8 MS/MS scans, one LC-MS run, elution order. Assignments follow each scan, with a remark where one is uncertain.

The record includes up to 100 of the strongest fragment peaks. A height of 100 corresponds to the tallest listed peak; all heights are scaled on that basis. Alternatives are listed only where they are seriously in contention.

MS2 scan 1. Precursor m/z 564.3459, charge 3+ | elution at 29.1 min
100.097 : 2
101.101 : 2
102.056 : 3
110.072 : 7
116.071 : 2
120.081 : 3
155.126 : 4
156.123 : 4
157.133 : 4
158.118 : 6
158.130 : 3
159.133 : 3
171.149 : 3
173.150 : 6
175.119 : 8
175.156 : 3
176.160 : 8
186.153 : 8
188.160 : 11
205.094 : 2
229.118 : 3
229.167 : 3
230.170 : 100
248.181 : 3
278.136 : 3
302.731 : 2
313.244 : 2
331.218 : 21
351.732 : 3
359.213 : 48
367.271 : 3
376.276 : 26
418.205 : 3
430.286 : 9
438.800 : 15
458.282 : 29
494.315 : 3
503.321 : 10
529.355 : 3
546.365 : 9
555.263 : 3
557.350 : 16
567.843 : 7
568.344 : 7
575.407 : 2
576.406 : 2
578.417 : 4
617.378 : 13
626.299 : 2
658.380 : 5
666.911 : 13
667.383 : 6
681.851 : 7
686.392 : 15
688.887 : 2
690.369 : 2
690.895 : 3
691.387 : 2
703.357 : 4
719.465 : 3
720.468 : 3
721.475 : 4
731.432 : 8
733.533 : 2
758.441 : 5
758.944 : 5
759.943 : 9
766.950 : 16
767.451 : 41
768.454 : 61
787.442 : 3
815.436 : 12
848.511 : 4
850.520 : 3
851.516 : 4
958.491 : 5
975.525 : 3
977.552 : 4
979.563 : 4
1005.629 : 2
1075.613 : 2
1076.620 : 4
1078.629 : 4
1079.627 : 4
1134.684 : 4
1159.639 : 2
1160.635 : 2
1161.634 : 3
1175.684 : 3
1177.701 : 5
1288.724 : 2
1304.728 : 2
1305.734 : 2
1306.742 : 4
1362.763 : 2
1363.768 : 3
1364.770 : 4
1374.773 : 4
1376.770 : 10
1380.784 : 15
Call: [+229.1629]-EVVEEE[+14.0157]K[+229.1629]K[+229.1629]
Certainty: 0.90
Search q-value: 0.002; Protein match: Myosin-binding protein C, fast-type (Mybpc2, Q5XKE0)
Fragment assignments: y1 = 376.276, y2 = 733.533, y2^2 = 367.271, y3^2 = 438.800, y4 = 1005.629, y4^2 = 503.321, y5 = 1134.684, y5^2 = 567.843, y6^2 = 617.378, y7^2 = 666.911, b1 = 359.213, b2 = 458.282, b3 = 557.350, b4 = 686.392, b5 = 815.436, b6 = 958.491, b7^2 = 658.380, y4-18^2 = 494.315, a1 = 331.218, a2 = 430.286, a3 = 529.355, a5 = 787.442, E immonium = 102.056, whole tag = 230.170, y5^2 iso1 = 568.344

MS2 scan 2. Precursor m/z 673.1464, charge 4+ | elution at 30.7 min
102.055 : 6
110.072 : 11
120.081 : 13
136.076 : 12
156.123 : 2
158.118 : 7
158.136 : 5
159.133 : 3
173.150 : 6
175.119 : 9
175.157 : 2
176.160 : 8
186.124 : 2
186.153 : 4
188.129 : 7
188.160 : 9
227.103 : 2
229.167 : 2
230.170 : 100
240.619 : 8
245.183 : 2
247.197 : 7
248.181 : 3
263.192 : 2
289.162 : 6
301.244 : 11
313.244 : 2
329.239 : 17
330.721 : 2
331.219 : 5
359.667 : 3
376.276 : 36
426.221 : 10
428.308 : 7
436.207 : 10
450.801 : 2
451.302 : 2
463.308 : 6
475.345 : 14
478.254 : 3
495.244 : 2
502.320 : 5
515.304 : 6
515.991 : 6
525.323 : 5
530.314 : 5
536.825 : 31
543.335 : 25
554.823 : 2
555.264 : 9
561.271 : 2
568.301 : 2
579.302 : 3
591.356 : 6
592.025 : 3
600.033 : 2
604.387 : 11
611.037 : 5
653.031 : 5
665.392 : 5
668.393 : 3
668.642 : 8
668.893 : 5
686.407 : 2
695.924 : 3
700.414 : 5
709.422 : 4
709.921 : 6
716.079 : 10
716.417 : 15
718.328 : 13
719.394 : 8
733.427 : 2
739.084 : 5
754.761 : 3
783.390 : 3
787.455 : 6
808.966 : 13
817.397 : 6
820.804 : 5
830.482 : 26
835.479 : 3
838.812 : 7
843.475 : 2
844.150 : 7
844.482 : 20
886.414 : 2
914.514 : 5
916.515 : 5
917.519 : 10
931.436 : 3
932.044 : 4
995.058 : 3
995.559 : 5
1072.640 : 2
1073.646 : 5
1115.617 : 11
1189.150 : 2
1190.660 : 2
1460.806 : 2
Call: [+229.1629]-VVDK[+229.1629]GN[+0.9840]GSK[+229.1629]PTSPEEVK[+229.1629] with an M+1 precursor
Certainty: 0.90
Protein match: Collagen alpha-1(XIV) chain (Col14a1, Q80X19)
Fragment assignments: y1 = 376.276, y2 = 475.345, y3 = 604.387, y4 = 733.427, y5 = 830.482, y6 = 917.519, y8 = 1115.617, y11^2 = 808.966, y14^3 = 716.079, y16^3 = 787.455, b1 = 329.239, b2 = 428.308, b3 = 543.335, b4^2 = 450.801, b6 = 1072.640, b6^2 = 536.825, b9^3 = 525.323, b11^3 = 591.356, a1 = 301.244, precursor-18^4 = 668.393, precursor-17^4 = 668.642, internal GSK[+229.1629] = 502.320, internal DK[+229.1629]G = 530.314, E immonium = 102.055, whole tag = 230.170, b4^2 iso1 = 451.302, precursor-17^4 iso1 = 668.893, y14^3 iso1 = 716.417, b6 iso1 = 1073.646

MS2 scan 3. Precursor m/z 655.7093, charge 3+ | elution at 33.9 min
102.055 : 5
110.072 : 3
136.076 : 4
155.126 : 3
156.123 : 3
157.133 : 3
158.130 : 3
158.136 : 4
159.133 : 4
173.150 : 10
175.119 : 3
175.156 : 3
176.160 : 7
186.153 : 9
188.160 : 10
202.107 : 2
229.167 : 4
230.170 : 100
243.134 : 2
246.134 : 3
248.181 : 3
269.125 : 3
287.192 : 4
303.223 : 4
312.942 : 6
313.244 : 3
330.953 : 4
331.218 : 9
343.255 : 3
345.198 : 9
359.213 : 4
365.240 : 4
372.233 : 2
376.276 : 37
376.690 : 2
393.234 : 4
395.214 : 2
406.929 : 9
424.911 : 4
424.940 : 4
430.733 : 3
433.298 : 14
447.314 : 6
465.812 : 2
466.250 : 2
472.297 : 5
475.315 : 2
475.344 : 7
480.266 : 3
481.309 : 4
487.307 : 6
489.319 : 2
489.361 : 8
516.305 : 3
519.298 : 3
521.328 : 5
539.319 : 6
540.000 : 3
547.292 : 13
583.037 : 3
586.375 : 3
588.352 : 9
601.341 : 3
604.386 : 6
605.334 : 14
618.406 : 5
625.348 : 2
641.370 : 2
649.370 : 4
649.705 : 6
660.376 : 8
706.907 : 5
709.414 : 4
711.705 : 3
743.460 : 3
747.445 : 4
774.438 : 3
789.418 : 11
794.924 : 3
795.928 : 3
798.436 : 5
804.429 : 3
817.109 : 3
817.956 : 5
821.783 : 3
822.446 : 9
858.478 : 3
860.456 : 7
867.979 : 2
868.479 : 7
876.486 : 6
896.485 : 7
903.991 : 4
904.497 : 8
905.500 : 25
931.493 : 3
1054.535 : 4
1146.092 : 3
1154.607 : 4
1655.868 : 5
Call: [+229.1629]-TSELEAASSVREVK[+229.1629] with an M+1 precursor
Certainty: 0.99
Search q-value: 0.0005; Protein match: Titin (Ttn, A2ASS6)
Fragment assignments: y1 = 376.276, y2 = 475.344, y3 = 604.386, y9^2 = 588.352, y11^2 = 709.414, b1 = 331.218, b3 = 547.292, b4 = 660.376, b5 = 789.418, b6 = 860.456, b7 = 931.493, b13^2 = 794.924, y3-18 = 586.375, y4-17 = 743.460, y4-17^2 = 372.233, a1 = 303.223, a3 = 519.298, precursor-18^3 = 649.370, precursor-17^3 = 649.705, E immonium = 102.055, whole tag = 230.170

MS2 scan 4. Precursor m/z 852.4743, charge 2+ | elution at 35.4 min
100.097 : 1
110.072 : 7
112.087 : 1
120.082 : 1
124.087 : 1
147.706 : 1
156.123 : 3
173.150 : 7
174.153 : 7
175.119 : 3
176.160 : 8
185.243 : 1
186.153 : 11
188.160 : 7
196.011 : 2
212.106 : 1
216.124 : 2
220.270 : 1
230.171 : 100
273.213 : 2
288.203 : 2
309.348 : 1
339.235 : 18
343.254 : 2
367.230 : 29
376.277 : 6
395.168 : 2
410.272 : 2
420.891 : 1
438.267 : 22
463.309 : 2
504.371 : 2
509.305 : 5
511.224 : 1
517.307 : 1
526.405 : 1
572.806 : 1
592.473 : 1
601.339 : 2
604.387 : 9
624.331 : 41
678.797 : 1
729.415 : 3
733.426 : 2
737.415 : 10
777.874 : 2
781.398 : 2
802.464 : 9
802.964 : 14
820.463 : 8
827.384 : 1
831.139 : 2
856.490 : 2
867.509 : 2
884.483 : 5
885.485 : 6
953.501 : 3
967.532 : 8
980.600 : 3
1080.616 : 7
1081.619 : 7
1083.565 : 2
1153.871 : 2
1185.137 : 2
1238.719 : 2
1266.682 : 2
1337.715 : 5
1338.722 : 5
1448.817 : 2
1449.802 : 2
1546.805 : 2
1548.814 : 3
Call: [+229.1629]-HAADIFSEK[+100.0160]K[+229.1629]
Certainty: 0.90
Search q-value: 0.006; Protein match: Nebulin (Neb, A0A571BF58)
Fragment assignments: y1 = 376.277, y2 = 604.387, y3 = 733.426, y4 = 820.463, y5 = 967.532, y6 = 1080.616, y8 = 1266.682, y9 = 1337.715, b1 = 367.230, b2 = 438.267, b3 = 509.305, b4 = 624.331, b5 = 737.415, b6 = 884.483, b7-18 = 953.501, a1 = 339.235, a2 = 410.272, a6 = 856.490, H immonium = 110.072, F immonium = 120.082, whole tag = 230.171, b6 iso1 = 885.485, y6 iso1 = 1081.619, y9 iso1 = 1338.722

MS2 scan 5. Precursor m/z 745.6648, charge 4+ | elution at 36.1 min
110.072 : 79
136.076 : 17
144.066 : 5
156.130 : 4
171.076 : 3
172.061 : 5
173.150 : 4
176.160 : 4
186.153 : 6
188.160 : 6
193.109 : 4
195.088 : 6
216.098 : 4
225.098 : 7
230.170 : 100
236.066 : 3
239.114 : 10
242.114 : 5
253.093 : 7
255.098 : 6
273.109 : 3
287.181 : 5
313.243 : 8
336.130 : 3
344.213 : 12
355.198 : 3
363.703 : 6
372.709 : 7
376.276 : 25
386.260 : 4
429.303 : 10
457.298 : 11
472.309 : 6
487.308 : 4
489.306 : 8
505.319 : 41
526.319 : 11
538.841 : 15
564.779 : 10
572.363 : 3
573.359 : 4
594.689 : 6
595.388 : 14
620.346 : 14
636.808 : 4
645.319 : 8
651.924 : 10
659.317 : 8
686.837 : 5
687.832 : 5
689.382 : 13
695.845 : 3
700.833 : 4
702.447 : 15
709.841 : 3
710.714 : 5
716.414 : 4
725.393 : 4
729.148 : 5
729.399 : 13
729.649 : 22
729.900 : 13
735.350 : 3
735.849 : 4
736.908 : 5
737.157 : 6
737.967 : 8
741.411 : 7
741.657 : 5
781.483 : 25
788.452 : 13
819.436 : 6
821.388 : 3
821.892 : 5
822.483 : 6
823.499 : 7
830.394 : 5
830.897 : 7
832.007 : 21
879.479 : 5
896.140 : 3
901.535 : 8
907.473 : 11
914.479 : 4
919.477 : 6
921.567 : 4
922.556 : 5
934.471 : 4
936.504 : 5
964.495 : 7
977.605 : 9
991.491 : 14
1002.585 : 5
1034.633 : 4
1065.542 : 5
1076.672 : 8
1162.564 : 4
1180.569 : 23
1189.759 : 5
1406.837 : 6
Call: [+229.1629]-ATNK[+100.0160]YGTDHTSATLIVK[+229.1629]DEK[+229.1629]
Certainty: 0.90
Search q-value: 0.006; Protein match: Titin (Ttn, A2ASS6)
Fragment assignments: y1 = 376.276, y2 = 505.319, y3 = 620.346, y4 = 977.605, y4^2 = 489.306, y5 = 1076.672, y5^2 = 538.841, y6 = 1189.759, y6^2 = 595.388, y7^2 = 651.924, y8^2 = 702.447, y9^2 = 737.967, y10^2 = 781.483, y11^2 = 832.007, b4^2 = 372.709, b5 = 907.473, b6 = 964.495, b7 = 1065.542, b8 = 1180.569, b9^2 = 659.317, b10^2 = 709.841, y2-18 = 487.308, y11-17^2 = 823.499, b4-18^2 = 363.703, b8-18 = 1162.564, b10-18^2 = 700.833, b13-18^2 = 830.394, a5 = 879.479, a6 = 936.504, precursor-17^4 = 741.411, internal TN = 216.098, internal DH-28 = 225.098, internal HT = 239.114, internal DH = 253.093, internal VK[+229.1629]D = 572.363, H immonium = 110.072, Y immonium = 136.076, whole tag = 230.170, precursor-17^4 iso1 = 741.657, b13-18^2 iso1 = 830.897

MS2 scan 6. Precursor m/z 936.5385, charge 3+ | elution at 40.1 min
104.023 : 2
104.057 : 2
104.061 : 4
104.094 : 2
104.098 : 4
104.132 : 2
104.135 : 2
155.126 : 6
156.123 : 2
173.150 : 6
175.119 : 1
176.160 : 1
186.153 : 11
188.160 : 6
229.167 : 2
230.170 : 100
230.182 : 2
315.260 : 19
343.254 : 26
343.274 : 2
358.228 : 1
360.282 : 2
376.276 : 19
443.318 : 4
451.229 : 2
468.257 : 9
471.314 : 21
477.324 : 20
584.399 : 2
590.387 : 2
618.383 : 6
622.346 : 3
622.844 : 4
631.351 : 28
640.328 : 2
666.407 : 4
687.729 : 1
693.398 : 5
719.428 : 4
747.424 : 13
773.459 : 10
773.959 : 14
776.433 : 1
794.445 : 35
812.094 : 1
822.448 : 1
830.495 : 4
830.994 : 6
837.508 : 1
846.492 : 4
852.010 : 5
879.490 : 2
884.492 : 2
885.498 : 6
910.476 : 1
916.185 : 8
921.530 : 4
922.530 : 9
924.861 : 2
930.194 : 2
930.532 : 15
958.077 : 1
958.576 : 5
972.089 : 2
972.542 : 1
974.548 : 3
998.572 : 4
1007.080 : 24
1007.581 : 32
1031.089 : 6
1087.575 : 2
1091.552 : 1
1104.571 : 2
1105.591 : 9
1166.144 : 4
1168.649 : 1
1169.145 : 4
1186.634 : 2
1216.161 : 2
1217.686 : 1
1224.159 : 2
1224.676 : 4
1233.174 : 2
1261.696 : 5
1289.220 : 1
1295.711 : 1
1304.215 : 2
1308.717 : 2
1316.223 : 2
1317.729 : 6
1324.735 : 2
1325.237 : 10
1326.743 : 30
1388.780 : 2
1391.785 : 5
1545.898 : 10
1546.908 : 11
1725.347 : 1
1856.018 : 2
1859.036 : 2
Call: [+229.1629]-LQFEVQK[+229.1629]VDRPVDTSETK[+229.1629] with an M+1 precursor
Certainty: 0.99
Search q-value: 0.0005; Protein match: Titin (Ttn, A2ASS6)
Fragment assignments: y1 = 376.276, y2 = 477.324, y4 = 693.398, y5 = 794.445, y8 = 1105.591, y9 = 1261.696, y9^2 = 631.351, y16^2 = 1168.649, b1 = 343.254, b2 = 471.314, b3 = 618.383, b4 = 747.424, b5 = 846.492, b6 = 974.548, b7^2 = 666.407, b9 = 1545.898, b9^2 = 773.459, b13^2 = 1007.080, b17^2 = 1216.161, y5-18 = 776.433, y8-18 = 1087.575, y9-18^2 = 622.346, y13-17^2 = 972.542, y17-17^2 = 1224.159, b13-17^2 = 998.572, a1 = 315.260, a2 = 443.318, a3 = 590.387, a4 = 719.428, precursor-18^3 = 930.194, precursor-17^3 = 930.532, internal VDRP = 468.257, whole tag = 230.170, y9-18^2 iso1 = 622.844, b9^2 iso1 = 773.959, b13^2 iso1 = 1007.581, y16^2 iso1 = 1169.145, b9 iso1 = 1546.908

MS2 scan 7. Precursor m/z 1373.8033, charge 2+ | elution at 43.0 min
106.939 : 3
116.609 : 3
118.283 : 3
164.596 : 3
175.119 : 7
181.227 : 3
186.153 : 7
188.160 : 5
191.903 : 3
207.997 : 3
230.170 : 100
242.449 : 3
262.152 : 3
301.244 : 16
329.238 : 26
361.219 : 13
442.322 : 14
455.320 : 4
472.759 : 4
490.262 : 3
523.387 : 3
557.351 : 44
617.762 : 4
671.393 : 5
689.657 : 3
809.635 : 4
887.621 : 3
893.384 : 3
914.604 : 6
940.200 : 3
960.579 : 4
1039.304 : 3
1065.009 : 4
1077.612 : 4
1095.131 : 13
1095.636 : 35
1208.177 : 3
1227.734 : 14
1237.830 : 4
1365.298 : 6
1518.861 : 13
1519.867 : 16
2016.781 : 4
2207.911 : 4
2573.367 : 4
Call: [+229.1629]-VIDK[+229.1629]PTDTLNITK[+229.1629]EEVSR with an M+1 precursor
Certainty: 0.99
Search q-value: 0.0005; Protein match: Titin (Ttn, A2ASS6)
Fragment assignments: y1 = 175.119, y2 = 262.152, y3 = 361.219, y4 = 490.262, y7 = 1077.612, y11 = 1518.861, y15^2 = 1095.131, b1 = 329.238, b2 = 442.322, b3 = 557.351, b4 = 914.604, b7 = 1227.734, a1 = 301.244, internal K[+229.1629]P = 455.320, internal DK[+229.1629]PT = 671.393, whole tag = 230.170, y15^2 iso1 = 1095.636, y11 iso1 = 1519.867

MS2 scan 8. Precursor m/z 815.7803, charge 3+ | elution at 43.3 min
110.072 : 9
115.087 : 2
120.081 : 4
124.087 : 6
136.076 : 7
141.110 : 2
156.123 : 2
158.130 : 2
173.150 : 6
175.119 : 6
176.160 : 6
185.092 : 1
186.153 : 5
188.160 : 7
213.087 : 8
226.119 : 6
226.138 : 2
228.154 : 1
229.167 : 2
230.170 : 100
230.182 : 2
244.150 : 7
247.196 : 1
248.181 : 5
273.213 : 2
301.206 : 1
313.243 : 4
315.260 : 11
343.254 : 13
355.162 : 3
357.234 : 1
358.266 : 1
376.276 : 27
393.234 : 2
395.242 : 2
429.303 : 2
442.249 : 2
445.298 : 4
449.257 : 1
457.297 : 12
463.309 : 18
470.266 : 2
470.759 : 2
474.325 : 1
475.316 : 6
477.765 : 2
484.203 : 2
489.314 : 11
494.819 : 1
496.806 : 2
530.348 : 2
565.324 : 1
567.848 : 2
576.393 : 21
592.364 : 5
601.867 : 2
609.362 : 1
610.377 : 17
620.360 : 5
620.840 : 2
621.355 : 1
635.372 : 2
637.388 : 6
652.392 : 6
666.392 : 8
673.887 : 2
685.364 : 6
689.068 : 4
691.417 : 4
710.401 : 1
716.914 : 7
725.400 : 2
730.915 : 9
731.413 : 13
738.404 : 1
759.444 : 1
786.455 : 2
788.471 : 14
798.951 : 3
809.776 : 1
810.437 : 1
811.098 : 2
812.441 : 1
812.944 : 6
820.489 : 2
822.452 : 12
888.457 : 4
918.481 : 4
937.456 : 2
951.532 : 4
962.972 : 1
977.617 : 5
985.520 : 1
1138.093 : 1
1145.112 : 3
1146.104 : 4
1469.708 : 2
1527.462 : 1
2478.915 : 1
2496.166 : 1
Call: [+229.1629]-LNYK[+229.1629]PQEEYPDFSK[+229.1629]
Certainty: 0.75
Fragment assignments: y1 = 376.276, y2 = 463.309, y3 = 610.377, y4 = 725.400, y5 = 822.452, y6 = 985.520, b1 = 343.254, b2 = 457.297, b3 = 620.360, b4 = 977.617, b4^2 = 489.314, b6^2 = 601.867, b7^2 = 666.392, b8^2 = 730.915, b9^2 = 812.441, b11^2 = 918.481, y1-18 = 358.266, y2-18 = 445.298, a1 = 315.260, a2 = 429.303, a3 = 592.364, precursor-18^3 = 809.776, internal PQE = 355.162, internal PQEE = 484.203, internal NYK[+229.1629] = 635.372, F immonium = 120.081, Y immonium = 136.076, whole tag = 230.170, b8^2 iso1 = 731.413

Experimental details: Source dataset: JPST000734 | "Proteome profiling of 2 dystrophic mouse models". Species sampled: Mus musculus. Experimental condition: strain: C57BL/6 background; material: tibialis anterior muscle; health: mixed: healthy and Duchenne muscular dystrophy models; time: 16 weeks of age; multiplexed genotypes: wild type, mdx, mdx52 (3 mice each); fraction: IEF fraction 67. Digest: trypsin. Spectra were recorded on Q Exactive using HCD fragmentation.